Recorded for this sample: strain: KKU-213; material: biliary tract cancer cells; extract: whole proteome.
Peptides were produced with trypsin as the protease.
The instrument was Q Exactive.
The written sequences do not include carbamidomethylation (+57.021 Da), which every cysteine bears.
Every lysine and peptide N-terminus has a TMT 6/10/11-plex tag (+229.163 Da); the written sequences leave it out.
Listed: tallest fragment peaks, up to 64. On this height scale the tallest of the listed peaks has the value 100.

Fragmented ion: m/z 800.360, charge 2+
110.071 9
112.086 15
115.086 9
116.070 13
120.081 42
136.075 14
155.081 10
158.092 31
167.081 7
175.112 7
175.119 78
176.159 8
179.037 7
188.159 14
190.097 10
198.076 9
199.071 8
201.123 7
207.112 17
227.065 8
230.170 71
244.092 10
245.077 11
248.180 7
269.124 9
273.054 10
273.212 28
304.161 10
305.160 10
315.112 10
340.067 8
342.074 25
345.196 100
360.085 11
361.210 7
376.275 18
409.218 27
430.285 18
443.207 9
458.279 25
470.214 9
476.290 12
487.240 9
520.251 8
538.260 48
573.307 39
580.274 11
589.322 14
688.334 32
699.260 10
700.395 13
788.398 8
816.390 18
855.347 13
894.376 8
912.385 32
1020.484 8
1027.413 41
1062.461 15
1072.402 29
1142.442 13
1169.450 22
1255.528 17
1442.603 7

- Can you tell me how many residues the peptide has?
  Residues: 11.

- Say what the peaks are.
  175.119 -> y1, 409.218 -> y3, 538.260 -> y4, 912.385 -> y7, 1027.413 -> y8, 1142.442 -> y9, 1255.528 -> y10, 345.196 -> b1, 458.279 -> b2, 573.307 -> b3, 688.334 -> b4, 816.390 -> b5, 1062.461 -> b7, 158.092 -> y1-17, 305.160 -> y2-17, 520.251 -> y4-18, 894.376 -> y7-18, 430.285 -> a2, 788.398 -> a5, 227.065 -> internal DE-18, 244.092 -> internal DQ, 245.077 -> internal DE, 112.086 -> imm R-17, 120.081 -> imm F, 230.170 -> whole tag

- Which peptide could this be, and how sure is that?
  {"DIN[Deamidated]DQMDESFR": "99%"}

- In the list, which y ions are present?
  y1, y3, y4, y7, y8, y9 and y10.

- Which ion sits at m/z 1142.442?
  That peak, m/z 1142.442, is y9: the last 9 residues (NDQMDESFR), charge 1+.